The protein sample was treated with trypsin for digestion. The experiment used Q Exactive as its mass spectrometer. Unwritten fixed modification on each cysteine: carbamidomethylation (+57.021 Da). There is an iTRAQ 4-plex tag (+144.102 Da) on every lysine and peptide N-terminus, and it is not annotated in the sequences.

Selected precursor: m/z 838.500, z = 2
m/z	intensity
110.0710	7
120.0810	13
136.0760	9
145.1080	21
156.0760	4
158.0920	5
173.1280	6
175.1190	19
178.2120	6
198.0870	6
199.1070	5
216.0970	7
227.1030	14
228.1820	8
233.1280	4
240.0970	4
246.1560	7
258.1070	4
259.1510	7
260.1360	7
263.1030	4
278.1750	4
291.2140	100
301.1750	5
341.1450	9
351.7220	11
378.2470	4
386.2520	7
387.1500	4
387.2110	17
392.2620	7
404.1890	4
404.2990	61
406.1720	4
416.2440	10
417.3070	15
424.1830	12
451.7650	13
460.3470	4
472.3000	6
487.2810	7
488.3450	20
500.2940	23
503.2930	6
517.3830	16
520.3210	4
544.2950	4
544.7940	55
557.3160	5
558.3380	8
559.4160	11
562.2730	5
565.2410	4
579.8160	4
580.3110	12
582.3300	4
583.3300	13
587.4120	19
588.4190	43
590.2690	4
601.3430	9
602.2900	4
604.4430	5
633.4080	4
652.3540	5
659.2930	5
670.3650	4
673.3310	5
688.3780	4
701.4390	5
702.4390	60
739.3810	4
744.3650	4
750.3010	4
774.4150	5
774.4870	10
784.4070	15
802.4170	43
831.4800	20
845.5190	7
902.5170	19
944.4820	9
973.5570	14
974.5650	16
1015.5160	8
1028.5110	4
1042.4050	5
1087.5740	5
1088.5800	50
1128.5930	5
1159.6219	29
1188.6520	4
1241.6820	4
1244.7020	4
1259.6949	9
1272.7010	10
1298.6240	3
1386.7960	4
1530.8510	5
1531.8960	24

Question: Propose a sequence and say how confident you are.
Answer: KAVDEAADALLK
ID confidence: 99%

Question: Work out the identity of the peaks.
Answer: y(1) at 291.2140, y(2) at 404.2990, y(3) at 517.3830, y(4) at 588.4190, y(6) at 774.4870, y(7) at 845.5190, y(8) at 974.5650, y(10) at 1188.6520, y(11) at 1259.6949, b(1) at 417.3070, b(2) at 488.3450, b(3) at 587.4120, b(4) at 702.4390, b(5) at 831.4800, b(6) at 902.5170, b(6)++ at 451.7650, b(7) at 973.5570, b(7)++ at 487.2810, b(8) at 1088.5800, b(8)++ at 544.7940, b(9) at 1159.6219, b(9)++ at 580.3110, b(10) at 1272.7010, y(11)-H2O at 1241.6820, a(2) at 460.3470, a(3) at 559.4160, a(10) at 1244.7020, int(AAD) at 258.1070, int(DEAA) at 387.1500, tag ion at 145.1080

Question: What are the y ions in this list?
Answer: y1, y2, y3, y4, y6, y7, y8, y10 and y11.

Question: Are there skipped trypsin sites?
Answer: 1 altogether: after K1.

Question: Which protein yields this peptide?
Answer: MICOS complex subunit Mic60 (Immt, Q8CAQ8), residues 285 to 296.